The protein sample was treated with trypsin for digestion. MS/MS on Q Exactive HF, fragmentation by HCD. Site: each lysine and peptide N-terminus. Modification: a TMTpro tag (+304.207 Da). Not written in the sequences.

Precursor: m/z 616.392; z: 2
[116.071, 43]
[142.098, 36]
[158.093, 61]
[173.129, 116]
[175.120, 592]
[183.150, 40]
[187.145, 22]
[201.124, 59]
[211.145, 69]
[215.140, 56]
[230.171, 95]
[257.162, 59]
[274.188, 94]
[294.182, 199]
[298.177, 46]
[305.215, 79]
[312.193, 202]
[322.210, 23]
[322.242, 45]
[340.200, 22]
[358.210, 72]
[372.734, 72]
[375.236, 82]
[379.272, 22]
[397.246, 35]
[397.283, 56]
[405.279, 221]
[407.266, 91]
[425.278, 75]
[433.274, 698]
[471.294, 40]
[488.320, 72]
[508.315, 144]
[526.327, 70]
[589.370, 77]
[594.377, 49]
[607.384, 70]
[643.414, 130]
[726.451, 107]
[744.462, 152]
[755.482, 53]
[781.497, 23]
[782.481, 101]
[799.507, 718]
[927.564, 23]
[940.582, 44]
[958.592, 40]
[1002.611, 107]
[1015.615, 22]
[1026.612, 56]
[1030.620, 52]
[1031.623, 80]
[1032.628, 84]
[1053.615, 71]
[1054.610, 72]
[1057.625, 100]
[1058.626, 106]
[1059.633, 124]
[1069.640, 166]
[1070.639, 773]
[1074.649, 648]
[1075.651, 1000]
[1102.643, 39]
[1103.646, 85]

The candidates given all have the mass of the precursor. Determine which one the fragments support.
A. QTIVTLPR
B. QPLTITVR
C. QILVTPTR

B
Matched b and y ions per candidate: 3 for A, 10 for B and 3 for C.

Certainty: 0.99
Fragment annotation:
m/z 175.12: y1
m/z 274.19: y2
m/z 375.24: y3
m/z 488.32: y4
m/z 589.37: y5
m/z 799.51: y7
m/z 433.27: b1
m/z 643.41: b3
m/z 744.46: b4
m/z 958.59: b6
m/z 158.09: y1-NH3
m/z 257.16: y2-NH3
m/z 358.21: y3-NH3
m/z 471.29: y4-NH3
m/z 781.50: y7-H2O
m/z 782.48: y7-NH3
m/z 726.45: b4-H2O
m/z 940.58: b6-H2O
m/z 405.28: a1
m/z 607.38: precursor-H2O++
m/z 294.18: internal PLT-H2O
m/z 312.19: internal PLT
m/z 425.28: internal PLTI
m/z 526.33: internal PLTIT
m/z 305.22: cleaved tag